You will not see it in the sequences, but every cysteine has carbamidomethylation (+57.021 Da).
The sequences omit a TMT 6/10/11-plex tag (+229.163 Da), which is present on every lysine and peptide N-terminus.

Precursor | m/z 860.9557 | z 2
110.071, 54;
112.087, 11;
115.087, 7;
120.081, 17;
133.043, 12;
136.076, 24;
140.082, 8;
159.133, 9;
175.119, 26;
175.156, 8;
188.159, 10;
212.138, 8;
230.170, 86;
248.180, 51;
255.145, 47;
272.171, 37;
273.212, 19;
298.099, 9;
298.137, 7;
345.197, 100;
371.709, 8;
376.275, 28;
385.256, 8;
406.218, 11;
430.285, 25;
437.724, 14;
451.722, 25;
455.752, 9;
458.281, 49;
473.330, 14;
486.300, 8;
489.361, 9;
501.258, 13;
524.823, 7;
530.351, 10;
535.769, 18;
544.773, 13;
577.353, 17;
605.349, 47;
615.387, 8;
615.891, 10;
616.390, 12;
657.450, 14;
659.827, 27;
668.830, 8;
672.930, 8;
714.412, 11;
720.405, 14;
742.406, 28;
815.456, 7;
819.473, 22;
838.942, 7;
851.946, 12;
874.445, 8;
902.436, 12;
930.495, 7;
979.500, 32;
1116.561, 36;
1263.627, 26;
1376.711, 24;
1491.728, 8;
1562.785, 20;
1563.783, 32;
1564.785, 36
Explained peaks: [(345.197, "b1"), (230.170, "cleaved tag"), (110.071, "imm. H"), (458.281, "b2"), (605.349, "b3"), (255.145, "y2-NH3"), (272.171, "y2"), (1116.561, "y9"), (979.500, "y8"), (742.406, "b4"), (659.827, "b9-H2O²⁺"), (175.119, "y1"), (1263.627, "y10"), (430.285, "a2"), (1376.711, "y11"), (819.473, "y7"), (535.769, "b7-H2O²⁺"), (577.353, "a3"), (120.081, "imm. F"), (720.405, "y6"), (544.773, "b7²⁺"), (501.258, "b6²⁺"), (133.043, "imm. C(cam)"), (902.436, "b5"), (851.946, "parent-H2O²⁺"), (112.087, "imm. R-NH3"), (714.412, "a4"), (298.099, "HC internal"), (874.445, "a5"), (385.256, "y3"), (668.830, "b9²⁺"), (486.300, "y4")]
Leading candidate: DLFHCVSFTLPR
Confidence in the match: confident, 99%
Modified residues: only the fixed ones | Calculated mass: 1719.8970 Da | Error: -0.1 ppm | Intensity explained: 65% | Cleavages seen: 11 of 11 | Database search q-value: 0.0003 | Order not shown by the fragments: none

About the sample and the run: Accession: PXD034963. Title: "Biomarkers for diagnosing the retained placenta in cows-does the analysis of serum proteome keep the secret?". The sample derives from Bos taurus. Sample details: material: serum; time: 12-24 h after calving; mixed groups: retained placenta and physiologic puerperium samples plus pooled internal standard. Proteins were digested with trypsin. Tandem mass spectra were obtained on Q Exactive.